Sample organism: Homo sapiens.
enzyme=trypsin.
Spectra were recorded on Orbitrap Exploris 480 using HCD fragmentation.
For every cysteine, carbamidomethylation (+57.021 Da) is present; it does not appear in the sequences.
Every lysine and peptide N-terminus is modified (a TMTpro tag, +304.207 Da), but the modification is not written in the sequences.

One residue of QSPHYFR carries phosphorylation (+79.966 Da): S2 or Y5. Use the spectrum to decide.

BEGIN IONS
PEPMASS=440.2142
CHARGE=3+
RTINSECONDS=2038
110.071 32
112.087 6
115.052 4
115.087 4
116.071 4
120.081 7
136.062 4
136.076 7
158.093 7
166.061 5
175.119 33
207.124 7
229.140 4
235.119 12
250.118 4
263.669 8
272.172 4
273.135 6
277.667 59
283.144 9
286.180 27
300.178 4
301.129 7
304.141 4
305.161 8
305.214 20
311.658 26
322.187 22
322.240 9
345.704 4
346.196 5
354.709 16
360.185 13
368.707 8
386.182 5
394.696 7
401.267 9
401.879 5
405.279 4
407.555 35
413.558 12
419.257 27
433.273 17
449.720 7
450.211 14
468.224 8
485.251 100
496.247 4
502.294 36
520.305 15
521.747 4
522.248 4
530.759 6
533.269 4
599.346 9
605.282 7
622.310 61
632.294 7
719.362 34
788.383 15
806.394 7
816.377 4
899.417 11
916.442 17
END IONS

The site that agrees with y(3) at 485.251, y(4) at 622.310 and y(5) at 719.362 is S2 and not Y5. Localized to S2: QS(ph)PHYFR.

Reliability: 99%
Fragment assignments: 110.071 is imm H | 112.087 is imm R-NH3 | 120.081 is imm F | 136.076 is imm Y | 158.093 is y(1)-NH3 | 175.119 is y(1) | 207.124 is internal PH-CO | 235.119 is internal PH | 273.135 is internal HY-CO | 301.129 is internal HY | 305.161 is y(2)-NH3 | 305.214 is whole tag | 311.658 is y(4)^2+ | 322.187 is y(2) | 360.185 is y(5)^2+ | 368.707 is b(4)-H3PO4^2+ | 394.696 is y(6)-H3PO4^2+ | 405.279 is a(1) | 407.555 is prec-H3PO4^3+ | 433.273 is b(1) | 468.224 is y(3)-NH3 | 485.251 is y(3) | 502.294 is b(2)-H3PO4 | 599.346 is b(3)-H3PO4 | 605.282 is y(4)-NH3 | 622.310 is y(4) | 719.362 is y(5) | 788.383 is y(6)-H3PO4 | 816.377 is b(4)-H2O